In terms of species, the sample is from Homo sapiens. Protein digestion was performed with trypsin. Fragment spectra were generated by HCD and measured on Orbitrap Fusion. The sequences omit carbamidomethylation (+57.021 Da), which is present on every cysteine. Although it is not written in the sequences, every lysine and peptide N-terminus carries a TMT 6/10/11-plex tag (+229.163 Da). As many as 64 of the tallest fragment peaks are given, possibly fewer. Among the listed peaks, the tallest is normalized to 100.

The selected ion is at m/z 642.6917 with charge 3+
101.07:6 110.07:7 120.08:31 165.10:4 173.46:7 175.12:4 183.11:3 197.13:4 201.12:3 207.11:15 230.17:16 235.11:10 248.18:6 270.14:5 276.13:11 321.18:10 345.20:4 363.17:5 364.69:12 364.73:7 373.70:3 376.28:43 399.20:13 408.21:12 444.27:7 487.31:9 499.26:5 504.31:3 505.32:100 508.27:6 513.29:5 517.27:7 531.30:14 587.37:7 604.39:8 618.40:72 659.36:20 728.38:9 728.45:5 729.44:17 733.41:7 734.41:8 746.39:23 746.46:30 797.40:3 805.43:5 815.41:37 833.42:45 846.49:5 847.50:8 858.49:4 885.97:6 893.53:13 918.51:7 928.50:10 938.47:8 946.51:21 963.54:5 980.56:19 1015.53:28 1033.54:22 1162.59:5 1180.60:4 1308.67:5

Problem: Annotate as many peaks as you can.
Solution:
101.07,imm(Q)
120.08,imm(F)
183.11,int. SI-H2O
201.12,int. SI
207.11,int. SF-CO
230.17,tag ion
235.11,int. SF
276.13,int. FQ
345.20,b1+
363.17,int. SFQ
364.73,y4-H2O++
376.28,y1+
444.27,b2+
487.31,y2-H2O+
505.32,y2+
513.29,b3-H2O+
531.30,b3+
618.40,y3+
659.36,b4+
728.38,b5-H2O+
728.45,y4-H2O+
729.44,y4-NH3+
746.39,b5+
746.46,y4+
805.43,a6+
815.41,b6-H2O+
833.42,b6+
893.53,y5+
918.51,a7+
928.50,b7-H2O+
946.51,b7+
963.54,y6-NH3+
980.56,y6+
1015.53,b8-H2O+
1033.54,b8+
1162.59,b9-H2O+
1180.60,b9+
1308.67,b10+

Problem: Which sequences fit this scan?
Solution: DVSQSSISFQIEK - very high